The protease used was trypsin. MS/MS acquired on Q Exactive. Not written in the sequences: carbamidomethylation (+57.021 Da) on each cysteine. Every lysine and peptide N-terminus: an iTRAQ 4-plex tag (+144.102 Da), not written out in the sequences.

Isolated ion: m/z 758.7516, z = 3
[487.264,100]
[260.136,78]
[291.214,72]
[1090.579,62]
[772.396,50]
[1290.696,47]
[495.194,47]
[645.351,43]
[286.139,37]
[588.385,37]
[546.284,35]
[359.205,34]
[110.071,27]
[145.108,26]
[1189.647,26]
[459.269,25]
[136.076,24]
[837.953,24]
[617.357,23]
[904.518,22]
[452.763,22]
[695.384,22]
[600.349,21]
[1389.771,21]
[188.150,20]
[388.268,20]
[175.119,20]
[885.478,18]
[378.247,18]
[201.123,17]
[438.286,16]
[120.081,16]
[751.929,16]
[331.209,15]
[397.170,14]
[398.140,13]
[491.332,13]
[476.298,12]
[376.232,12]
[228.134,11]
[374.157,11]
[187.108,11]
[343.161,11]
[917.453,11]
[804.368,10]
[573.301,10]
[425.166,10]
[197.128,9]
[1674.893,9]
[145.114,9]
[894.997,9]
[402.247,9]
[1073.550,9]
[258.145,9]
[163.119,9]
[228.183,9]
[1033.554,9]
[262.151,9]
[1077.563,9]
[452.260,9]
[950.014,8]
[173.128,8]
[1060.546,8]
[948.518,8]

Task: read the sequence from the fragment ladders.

Taking the precursor at m/z 758.7516 with its charge of 3+, we get a neutral mass of 2273.233 Da.

y fragments, read from the C-terminus, starting with one water and one proton (19.018):
y1 291.214: +272.196 = K(+144.10)
y2 378.247: +87.033 = S
y3 491.332: +113.085 = L/I
y4 588.385: +97.053 = P
y6 904.518: +316.133 = a gap, perhaps C(+57.02) + R
y7 1033.554: +129.036 = E
y8 1090.579: +57.025 = G
y9 1189.647: +99.068 = V
y10 1290.696: +101.049 = T
y11 1389.771: +99.075 = V
y? 1674.893: +285.122 = an unassigned stretch
Step from the last y ion to MH+: 599.35 = an unassigned stretch

b series from the N-terminal end, starting value H+ (1.007):
b1 260.136: +259.129 = D with the terminal +144.10
b2 359.205: +99.069 = V
b3 487.264: +128.059 = Q
b4 600.349: +113.085 = L/I
b6 772.396: +172.047 = a gap, perhaps D + G
b7 885.478: +113.082 = L/I

These singly charged ions give only part of the sequence: DVQL(172.047 Da)LVTVGE(316.133 Da)PLSK. I and L are not distinguished.

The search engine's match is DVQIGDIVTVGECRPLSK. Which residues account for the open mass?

GD accounts for the 172.047 gap (calc. 172.048).
C[+57.0215]R accounts for the 316.133 gap (calc. 316.132).
Total: 2273.229 Da calculated, 2273.233 Da from the precursor.

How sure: high
Annotation: 487.264: b3 | 260.136: b1 | 291.214: y1 | 1090.579: y8 | 772.396: b6 | 1290.696: y10 | 286.139: internal IGD | 588.385: y4 | 359.205: b2 | 145.108: cleaved tag | 1189.647: y9 | 459.269: a3 | 837.953: y14^2+ | 904.518: y6 | 452.763: y6^2+ | 695.384: y11^2+ | 600.349: b4 | 1389.771: y11 | 885.478: b7 | 378.247: y2 | 201.123: internal VT | 751.929: y12^2+ | 331.209: a2 | 491.332: y3 | 228.134: internal VQ | 1674.893: y14 | 1073.550: y8-NH3 | 258.145: internal TVG | 1033.554: y7 | 950.014: y16-NH3^2+ | 173.128: internal VT-CO